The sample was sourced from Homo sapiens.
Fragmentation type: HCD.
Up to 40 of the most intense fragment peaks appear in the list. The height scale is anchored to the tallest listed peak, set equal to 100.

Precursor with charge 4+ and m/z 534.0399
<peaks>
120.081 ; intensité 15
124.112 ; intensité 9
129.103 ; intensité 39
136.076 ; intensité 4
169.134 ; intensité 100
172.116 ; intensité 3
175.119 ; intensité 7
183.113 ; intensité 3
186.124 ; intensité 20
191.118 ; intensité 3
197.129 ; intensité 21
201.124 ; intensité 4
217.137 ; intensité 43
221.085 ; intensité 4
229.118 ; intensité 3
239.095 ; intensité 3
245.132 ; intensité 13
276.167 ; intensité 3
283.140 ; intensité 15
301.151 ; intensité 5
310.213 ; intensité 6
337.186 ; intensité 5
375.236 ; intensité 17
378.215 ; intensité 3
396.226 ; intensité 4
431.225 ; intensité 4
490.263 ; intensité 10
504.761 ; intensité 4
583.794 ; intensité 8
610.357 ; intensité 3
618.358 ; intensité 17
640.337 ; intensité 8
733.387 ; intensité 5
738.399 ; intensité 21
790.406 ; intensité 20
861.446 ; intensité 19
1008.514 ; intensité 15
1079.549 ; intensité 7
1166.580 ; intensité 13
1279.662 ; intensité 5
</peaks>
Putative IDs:
- LMLN(deam)GKPVISAFAGDKDVTR (high, 99%)
Mods: deamidation on N4
Precursor error: +0.2 ppm
Bond coverage: 14 of 19
Protein: Cerebellin-4 (CBLN4, Q9NTU7)
Residues: 139-158
Measured neutral mass: 2132.130 Da
Residues whose order the peaks leave open: L1-M2, L3-K6, P7-V8
Interpreted peaks: F immonium at 120.081 | int(PV-CO) at 169.134 | y1+ at 175.119 | int(IS-H2O) at 183.113 | int(GK) at 186.124 | int(PV) at 197.129 | int(IS) at 201.124 | a2+ at 217.137 | int(LN(deam)) at 229.118 | b2+ at 245.132 | y2+ at 276.167 | int(N(deam)GK) at 301.151 | int(PVI) at 310.213 | y3+ at 375.236 | y8++ at 431.225 | y4+ at 490.263 | y9++ at 504.761 | y11++ at 583.794 | y5+ at 618.358 | y12++ at 640.337 | y6+ at 733.387 | y14++ at 738.399 | y7+ at 790.406 | y8+ at 861.446 | y9+ at 1008.514 | y10+ at 1079.549 | y11+ at 1166.580 | y12+ at 1279.662